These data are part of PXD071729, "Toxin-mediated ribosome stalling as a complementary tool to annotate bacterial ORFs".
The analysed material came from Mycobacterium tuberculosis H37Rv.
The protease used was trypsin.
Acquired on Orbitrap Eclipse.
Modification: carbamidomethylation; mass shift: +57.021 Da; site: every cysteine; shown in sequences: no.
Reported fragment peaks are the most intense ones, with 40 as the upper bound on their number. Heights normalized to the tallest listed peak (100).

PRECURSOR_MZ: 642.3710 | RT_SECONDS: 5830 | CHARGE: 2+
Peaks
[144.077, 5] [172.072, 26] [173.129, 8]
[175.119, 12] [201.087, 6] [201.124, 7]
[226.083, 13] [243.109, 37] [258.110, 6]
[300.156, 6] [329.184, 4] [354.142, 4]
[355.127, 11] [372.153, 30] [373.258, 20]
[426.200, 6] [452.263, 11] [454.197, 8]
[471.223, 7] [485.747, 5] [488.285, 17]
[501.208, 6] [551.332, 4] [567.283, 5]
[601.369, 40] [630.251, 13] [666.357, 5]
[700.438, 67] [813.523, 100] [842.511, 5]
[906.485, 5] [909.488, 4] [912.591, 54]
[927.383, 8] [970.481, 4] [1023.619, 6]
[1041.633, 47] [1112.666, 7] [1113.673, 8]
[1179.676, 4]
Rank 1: NGAEVLVLDVVR
Reliability: firm, 99%
Mods: none
Chemical formula: C56H98N16O18
Precursor error: +2.3 ppm
Share of listed intensity explained: 85%
Cleavages seen: 9 of 11
Source protein: Carotenoid cleavage oxygenase (Rv0654, P9WPR5)
Taxon: Mycobacterium tuberculosis
Order not fixed by the main ion series: N1-G2
Labelled peaks:
a2 144.08
b2 172.07
y1 175.12
AE internal 201.09
b3-NH3 226.08
b3 243.11
GAE internal 258.11
AEV internal 300.16
b4-H2O 354.14
b4-NH3 355.13
b4 372.15
y3 373.26
b5-NH3 454.20
b5 471.22
y4 488.29
b6-NH3 567.28
y5 601.37
y6 700.44
y7 813.52
y8 912.59
y9-H2O 1023.62
y9 1041.63
y10 1112.67
y10 13C 1113.67
Probable second peptide in the scan: RNDDEPAEMLSIADVEIDVPAHK (4+), giving y4 452.26, b4 501.21, y5 551.33, b5 630.25, y6 666.36, b8 927.38